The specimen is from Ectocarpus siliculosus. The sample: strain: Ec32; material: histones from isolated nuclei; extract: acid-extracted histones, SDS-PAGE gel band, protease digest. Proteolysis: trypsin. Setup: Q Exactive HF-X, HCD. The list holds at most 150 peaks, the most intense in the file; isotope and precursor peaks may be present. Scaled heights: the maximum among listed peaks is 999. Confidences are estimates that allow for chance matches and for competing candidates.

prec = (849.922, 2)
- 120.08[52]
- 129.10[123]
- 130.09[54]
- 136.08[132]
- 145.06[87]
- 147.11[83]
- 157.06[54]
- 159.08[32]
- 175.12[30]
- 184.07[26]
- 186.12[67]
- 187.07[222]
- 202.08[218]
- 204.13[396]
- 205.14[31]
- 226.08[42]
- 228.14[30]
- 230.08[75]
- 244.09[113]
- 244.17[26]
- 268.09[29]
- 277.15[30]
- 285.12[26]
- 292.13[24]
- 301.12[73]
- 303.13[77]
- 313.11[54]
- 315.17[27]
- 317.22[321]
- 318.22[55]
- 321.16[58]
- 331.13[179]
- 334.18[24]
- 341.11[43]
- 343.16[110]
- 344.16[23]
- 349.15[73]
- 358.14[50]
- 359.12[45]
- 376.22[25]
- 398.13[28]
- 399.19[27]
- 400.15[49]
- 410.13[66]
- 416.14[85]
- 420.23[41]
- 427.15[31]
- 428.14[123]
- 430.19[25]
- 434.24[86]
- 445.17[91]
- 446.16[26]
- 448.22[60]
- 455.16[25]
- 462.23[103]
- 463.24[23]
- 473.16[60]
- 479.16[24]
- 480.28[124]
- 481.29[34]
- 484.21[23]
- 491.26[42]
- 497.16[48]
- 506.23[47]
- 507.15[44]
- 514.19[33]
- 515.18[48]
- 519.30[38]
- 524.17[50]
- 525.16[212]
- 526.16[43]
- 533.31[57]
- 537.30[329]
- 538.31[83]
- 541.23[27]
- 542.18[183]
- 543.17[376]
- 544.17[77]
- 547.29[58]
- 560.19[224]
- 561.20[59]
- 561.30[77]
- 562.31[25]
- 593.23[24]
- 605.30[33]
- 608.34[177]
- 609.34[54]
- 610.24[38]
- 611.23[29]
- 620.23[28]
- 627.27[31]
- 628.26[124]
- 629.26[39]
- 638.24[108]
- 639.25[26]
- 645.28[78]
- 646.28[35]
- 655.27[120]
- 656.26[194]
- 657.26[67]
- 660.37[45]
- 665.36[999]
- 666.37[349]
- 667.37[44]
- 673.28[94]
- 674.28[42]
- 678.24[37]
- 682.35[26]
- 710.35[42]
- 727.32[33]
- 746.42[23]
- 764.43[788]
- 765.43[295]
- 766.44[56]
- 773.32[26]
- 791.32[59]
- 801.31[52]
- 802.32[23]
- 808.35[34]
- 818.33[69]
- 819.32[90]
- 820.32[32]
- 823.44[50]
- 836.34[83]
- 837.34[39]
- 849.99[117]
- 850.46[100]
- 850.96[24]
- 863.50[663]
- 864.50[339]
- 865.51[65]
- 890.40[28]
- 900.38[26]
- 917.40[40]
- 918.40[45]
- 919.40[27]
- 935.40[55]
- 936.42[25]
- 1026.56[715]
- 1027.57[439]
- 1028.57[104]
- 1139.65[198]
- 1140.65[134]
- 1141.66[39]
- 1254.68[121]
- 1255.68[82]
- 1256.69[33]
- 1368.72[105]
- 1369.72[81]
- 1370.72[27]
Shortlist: {"SGGENDLYVVGAGYLGK": "99%"}
Chemical formula: C75H115N19O26; Explained intensity: 78%; Bond coverage: 15 of 16; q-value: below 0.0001; Protein match: Contains domains for prephenate dehydrogenase and nucleoside-diphosphate-sugar epimerases (TyrA/WcaG, D7FTF3); Organism: Ectocarpus siliculosus; Observed mass: 1697.829 Da; Residues whose order the peaks leave open: S1-G2
Ion assignments: 147.11 [y1], 204.13 [y2], 317.22 [y3], 480.28 [y4], 537.30 [y5], 608.34 [y6], 665.36 [y7], 764.43 [y8], 863.50 [y9], 1026.56 [y10], 1139.65 [y11], 1254.68 [y12], 1368.72 [y13], 145.06 [b2], 202.08 [b3], 331.13 [b4], 445.17 [b5], 560.19 [b6], 673.28 [b7], 836.34 [b8], 129.10 [y1-H2O], 130.09 [y1-NH3], 186.12 [y2-H2O], 184.07 [b3-H2O], 313.11 [b4-H2O], 427.15 [b5-H2O], 428.14 [b5-NH3], 542.18 [b6-H2O], 543.17 [b6-NH3], 655.27 [b7-H2O], 656.26 [b7-NH3], 818.33 [b8-H2O], 819.32 [b8-NH3], 917.40 [b9-H2O], 303.13 [a4], 645.28 [a7], 808.35 [a8], 159.08 [internal GE-CO], 187.07 [internal GE], 226.08 [internal EN-H2O], 228.14 [internal VGA], 230.08 [internal ND], 244.09 [internal EN], 277.15 [internal LY], 292.13 [internal AGY], 301.12 [internal GEN], 334.18 [internal GYL], 341.11 [internal END-H2O], 343.16 [internal NDL], 349.15 [internal GAGY], 358.14 [internal GGEN], 359.12 [internal END], 376.22 [internal LYV], 416.14 [internal GEND], 506.23 [internal NDLY], 136.08 [imm(Y)], 205.14 [y2 M+1], 318.22 [y3 M+1], 344.16 [internal NDL M+1], 481.29 [y4 M+1], 538.31 [y5 M+1], 561.20 [b6 M+1], 609.34 [y6 M+1], 646.28 [a7 M+1], 657.26 [b7-NH3 M+1], 666.37 [y7 M+1], 667.37 [y7 M+2], 674.28 [b7 M+1], 765.43 [y8 M+1], 766.44 [y8 M+2], 820.32 [b8-NH3 M+1], 837.34 [b8 M+1], 864.50 [y9 M+1], 865.51 [y9 M+2], 1027.57 [y10 M+1], 1028.57 [y10 M+2], 1140.65 [y11 M+1], 1141.66 [y11 M+2], 1255.68 [y12 M+1], 1256.69 [y12 M+2], 1369.72 [y13 M+1], 1370.72 [y13 M+2]